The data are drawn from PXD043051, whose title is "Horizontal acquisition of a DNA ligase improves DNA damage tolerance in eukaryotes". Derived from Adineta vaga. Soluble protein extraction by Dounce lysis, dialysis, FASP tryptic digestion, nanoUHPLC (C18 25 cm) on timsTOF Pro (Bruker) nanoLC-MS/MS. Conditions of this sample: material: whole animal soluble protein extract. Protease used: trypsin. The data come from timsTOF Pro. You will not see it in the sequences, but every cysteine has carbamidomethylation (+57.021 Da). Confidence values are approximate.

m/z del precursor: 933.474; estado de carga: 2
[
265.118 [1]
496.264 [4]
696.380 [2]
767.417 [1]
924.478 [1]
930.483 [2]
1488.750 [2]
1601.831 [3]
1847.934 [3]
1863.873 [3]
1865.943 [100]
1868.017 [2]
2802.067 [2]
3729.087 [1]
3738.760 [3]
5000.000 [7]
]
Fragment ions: 496.264 is y4; 696.380 is y6 +SL; 767.417 is y7 +A; 930.483 is y8 +Y; 1488.750 is y13; 1601.831 is y14 +I; 265.118 is b2 +TY; 924.478 is parent-H2O++; 1865.943 is parent
ID: TYIVTDDKYASLPHSR
Reliability: 90%
Modifications: none | Molecular formula: C83H128N22O27 | Matched intensity: 85% | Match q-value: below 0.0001 | Order not shown by the fragments: T1-Y2, V4-K8, S11-L12, P13-R16